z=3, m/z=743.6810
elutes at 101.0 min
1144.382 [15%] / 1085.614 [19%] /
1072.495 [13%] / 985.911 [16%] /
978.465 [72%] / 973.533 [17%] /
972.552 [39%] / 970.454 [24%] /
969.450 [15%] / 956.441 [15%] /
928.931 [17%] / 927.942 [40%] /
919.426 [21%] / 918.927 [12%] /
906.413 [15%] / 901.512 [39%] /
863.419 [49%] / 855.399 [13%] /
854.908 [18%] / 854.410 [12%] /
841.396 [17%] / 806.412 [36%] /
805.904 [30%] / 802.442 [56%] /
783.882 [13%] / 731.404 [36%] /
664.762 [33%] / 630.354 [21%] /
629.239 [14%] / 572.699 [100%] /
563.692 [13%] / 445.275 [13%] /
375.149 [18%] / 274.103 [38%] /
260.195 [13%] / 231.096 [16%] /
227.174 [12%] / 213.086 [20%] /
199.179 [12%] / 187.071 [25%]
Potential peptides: {"SGETEDSTIADIAVATNAGQIK, carrying a potassium ion in place of a proton (+37.956 Da) at an undetermined site": "good"}
Protein: Enolase (eno, A0ABN3ZFQ3) | Protein positions: 369-390 | Organism: Bacillus atrophaeus | Measured neutral mass: 2228.021 Da
Interpreted peaks: 187.071 is int. GE, 213.086 is int. ET-H2O, 231.096 is int. ET, 260.195 is y2, 274.103 is b3, 375.149 is b4, 445.275 is y4, 630.354 is y6, 731.404 is y7, 802.442 is y8, 805.904 is y16^2+, 806.412 is y16^2+ isotope, 854.410 is y17-H2O^2+, 854.908 is y17-NH3^2+, 863.419 is y17^2+, 901.512 is y9, 918.927 is y18-H2O^2+, 919.426 is y18-NH3^2+, 927.942 is y18^2+, 969.450 is y19-H2O^2+, 972.552 is y10, 978.465 is y19^2+, 1085.614 is y11, 1144.382 is b11

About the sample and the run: The sample analysed here came from Bacillus atrophaeus ATCC 9372. Sample conditions: strain: ATCC 9372; material: spores; extract: SDS-PAGE single band, trypsin digest. The sample was digested using trypsin. Recorded on Q Exactive HF.